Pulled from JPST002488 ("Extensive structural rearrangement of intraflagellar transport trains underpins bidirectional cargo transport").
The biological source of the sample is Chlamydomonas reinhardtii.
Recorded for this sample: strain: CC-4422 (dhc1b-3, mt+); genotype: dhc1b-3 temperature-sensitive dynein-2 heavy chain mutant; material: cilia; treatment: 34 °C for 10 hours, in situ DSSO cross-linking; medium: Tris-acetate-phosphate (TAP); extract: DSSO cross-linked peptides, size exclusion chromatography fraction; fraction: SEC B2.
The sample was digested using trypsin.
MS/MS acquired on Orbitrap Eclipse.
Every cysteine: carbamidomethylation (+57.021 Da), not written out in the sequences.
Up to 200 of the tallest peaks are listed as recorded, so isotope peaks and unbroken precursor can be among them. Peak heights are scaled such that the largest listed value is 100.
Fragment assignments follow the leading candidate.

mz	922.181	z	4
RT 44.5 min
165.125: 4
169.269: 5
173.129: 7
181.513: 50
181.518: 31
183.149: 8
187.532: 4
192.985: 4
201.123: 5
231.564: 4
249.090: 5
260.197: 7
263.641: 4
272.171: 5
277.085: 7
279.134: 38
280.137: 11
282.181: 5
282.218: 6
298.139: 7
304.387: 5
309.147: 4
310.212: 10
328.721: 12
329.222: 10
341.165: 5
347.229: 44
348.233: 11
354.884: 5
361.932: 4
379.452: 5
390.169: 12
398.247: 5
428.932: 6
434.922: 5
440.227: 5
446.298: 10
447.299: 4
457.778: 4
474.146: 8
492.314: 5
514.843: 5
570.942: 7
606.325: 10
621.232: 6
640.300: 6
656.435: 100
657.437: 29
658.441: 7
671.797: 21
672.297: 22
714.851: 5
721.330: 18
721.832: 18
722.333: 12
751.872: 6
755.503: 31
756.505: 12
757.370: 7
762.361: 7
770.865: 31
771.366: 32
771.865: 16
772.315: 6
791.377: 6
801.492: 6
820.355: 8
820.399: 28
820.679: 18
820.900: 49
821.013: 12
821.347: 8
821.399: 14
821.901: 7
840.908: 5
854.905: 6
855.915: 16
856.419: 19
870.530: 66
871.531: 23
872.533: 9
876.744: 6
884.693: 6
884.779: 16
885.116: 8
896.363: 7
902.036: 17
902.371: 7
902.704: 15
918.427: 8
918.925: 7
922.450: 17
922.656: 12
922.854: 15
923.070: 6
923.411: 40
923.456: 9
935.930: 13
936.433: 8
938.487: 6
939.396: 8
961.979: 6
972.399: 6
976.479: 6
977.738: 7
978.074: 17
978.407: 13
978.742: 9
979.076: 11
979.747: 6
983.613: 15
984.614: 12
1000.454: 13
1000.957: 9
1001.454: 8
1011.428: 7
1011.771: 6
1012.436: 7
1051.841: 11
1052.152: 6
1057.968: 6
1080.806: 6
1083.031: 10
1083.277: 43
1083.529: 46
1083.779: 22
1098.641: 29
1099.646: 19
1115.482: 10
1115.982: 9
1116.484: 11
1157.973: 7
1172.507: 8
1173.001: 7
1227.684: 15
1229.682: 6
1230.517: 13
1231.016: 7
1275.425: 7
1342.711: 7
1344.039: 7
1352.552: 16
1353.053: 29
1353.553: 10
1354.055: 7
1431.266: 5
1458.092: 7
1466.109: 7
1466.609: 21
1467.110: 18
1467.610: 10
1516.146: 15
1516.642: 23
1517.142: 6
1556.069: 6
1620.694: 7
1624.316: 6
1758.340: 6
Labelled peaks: 260.197 y2+ +IK | 347.229 y3+ +S | 446.298 y4+ +V | 656.435 y6+ +PL | 328.721 y6++ | 755.503 y7+ +V | 870.530 y8+ +D | 983.613 y9+ +L | 492.314 y9++ | 1098.641 y10+ +D | 1227.684 y11+ +E | 1342.711 y12+ +D | 277.085 b2+ +M[Oxidation]E | 390.169 b3+ +L | 672.297 b6+ +PAN | 671.797 b11++ | 721.330 b12++ +V | 770.865 b13++ +V | 820.399 b14++ +V | 855.915 b15++ +A | 570.942 b15+++ | 935.930 b16++ +C | 1000.454 b17++ +E | 1057.968 b18++ +D | 1115.482 b19++ +D | 1172.507 b20++ +N | 939.396 b24+++ | 1466.109 b25++ +D | 977.738 b25+++ | 1080.806 b28+++ +VPL | 249.090 a2+ | 173.129 SI-CO internal | 201.123 SI internal | 282.181 LPA internal | 310.212 VPL internal | 474.146 EDDN internal | 329.222 y6++ isotope | 348.233 y3+ isotope | 447.299 y4+ isotope | 657.437 y6+ isotope | 658.441 y6+ 2nd isotope | 721.832 b12++ isotope | 722.333 b12++ 2nd isotope | 756.505 y7+ isotope | 771.366 b13++ isotope | 771.865 b13++ 2nd isotope | 820.900 b14++ isotope | 821.399 b14++ 2nd isotope | 821.901 b14++ 3rd isotope | 856.419 b15++ isotope | 871.531 y8+ isotope | 872.533 y8+ 2nd isotope | 936.433 b16++ isotope | 978.074 b25+++ isotope | 978.407 b25+++ 2nd isotope | 978.742 b25+++ 3rd isotope | 984.614 y9+ isotope | 1000.957 b17++ isotope | 1001.454 b17++ 2nd isotope | 1099.646 y10+ isotope | 1115.982 b19++ isotope | 1116.484 b19++ 2nd isotope | 1173.001 b20++ isotope | 1466.609 b25++ isotope | 1467.110 b25++ 2nd isotope | 1467.610 b25++ 3rd isotope
Assignment: M[Oxidation]ELPANRDHFDVVVACEDDNDEDLDVPLVSIK
Confidence: high, 99%
PTMs: oxidation on M1 | Cleavages seen: 22 of 31 | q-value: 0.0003 | Species: Chlamydomonas reinhardtii